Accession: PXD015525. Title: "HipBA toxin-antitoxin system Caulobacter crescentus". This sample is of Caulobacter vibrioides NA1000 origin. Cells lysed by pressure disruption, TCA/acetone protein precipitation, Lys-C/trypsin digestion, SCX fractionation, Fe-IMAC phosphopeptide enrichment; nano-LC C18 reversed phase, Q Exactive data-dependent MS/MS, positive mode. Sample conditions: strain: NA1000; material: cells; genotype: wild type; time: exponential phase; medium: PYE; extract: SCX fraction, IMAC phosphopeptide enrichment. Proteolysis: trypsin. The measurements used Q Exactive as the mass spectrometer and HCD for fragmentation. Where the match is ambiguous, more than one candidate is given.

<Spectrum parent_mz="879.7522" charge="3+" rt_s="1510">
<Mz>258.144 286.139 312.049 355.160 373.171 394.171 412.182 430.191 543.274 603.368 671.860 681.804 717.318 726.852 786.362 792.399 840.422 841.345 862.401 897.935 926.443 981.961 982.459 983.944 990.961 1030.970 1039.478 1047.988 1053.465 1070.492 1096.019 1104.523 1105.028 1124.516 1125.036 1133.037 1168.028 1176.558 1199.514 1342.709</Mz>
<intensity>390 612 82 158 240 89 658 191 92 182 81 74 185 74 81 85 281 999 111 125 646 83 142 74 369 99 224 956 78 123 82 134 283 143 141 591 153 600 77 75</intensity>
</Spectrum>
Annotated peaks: 1047.99 y_18 2+, 412.18 b_5-H2O, 926.44 y_16 2+, 286.14 b_3, 1176.56 y_21 2+, 1133.04 y_20 2+, 258.14 a_3, 990.96 y_17 2+, 1105.03 y_19 2+ iso1, 840.42 y_14 2+, 373.17 b_4, 1039.48 y_18-NH3 2+, 430.19 b_5, 603.37 y_5, 355.16 b_4-H2O, 1168.03 y_21-NH3 2+, 1124.52 y_20-NH3 2+, 982.46 y_17-NH3 2+, 1104.52 y_19 2+, 897.94 y_15 2+, 543.27 b_6, 981.96 y_17-H2O 2+, 1096.02 y_19-NH3 2+, 786.36 b_8, 726.85 y_12 2+
Proposed peptide: [+27.9949]-SGLSGLNEGDQVAYELEEDRRSGK, 40%
Precursor neutral mass: 2636.235 Da